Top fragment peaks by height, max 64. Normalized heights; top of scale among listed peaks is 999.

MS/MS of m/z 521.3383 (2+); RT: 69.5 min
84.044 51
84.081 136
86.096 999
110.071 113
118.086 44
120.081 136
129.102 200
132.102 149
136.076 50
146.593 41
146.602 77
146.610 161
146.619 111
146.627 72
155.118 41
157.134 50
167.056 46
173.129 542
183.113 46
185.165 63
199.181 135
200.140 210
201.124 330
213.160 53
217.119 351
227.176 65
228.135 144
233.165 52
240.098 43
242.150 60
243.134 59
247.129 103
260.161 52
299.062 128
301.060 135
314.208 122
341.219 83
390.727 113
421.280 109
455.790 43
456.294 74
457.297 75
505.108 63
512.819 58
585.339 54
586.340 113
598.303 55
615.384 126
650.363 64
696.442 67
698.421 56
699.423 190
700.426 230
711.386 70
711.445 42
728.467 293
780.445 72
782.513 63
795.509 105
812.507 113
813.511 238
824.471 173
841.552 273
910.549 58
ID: SLIIKVQQL (confidence 0.99)
Mods: none
Chemical formula: C48H88N12O13
Error: +2.6 ppm
Protein's organism: Homo sapiens
Neutral mass: 1040.662 Da
Peaks accounted for: [(86.096, "imm. L/I"), (173.129, "a2"), (201.124, "b2"), (728.467, "y6"), (841.552, "y7"), (132.102, "y1"), (84.081, "imm. K-NH3"), (199.181, "internal LI-CO"), (615.384, "y5"), (314.208, "b3"), (421.280, "y7++"), (227.176, "internal LI"), (782.513, "b7"), (242.150, "y2-H2O"), (243.134, "y2-NH3"), (512.819, "precursor-NH3++"), (260.161, "y2"), (84.044, "imm. Q-NH3"), (183.113, "b2-H2O"), (455.790, "b8++"), (711.445, "y6-NH3")]
Likely also present: NLLIEPARI, charge 2, m/z 519.82; its peaks: b2 228.135, b3 341.219, y4 456.294, y5 585.339, y6 698.421

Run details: Taxon: Homo sapiens. Experimental condition: run type: fraction series; strain: SK-N-MC expressing HLA-A*02:01; material: cells; health: Ewing sarcoma; treatment: interferon gamma; dose: 100 IU/mL; time: 24 h; extract: HLA class I peptides (bb7.2 immunoprecipitation); fraction: 4. No protease was used to prepare these peptides. Instrument = Orbitrap Fusion; fragmentation = HCD.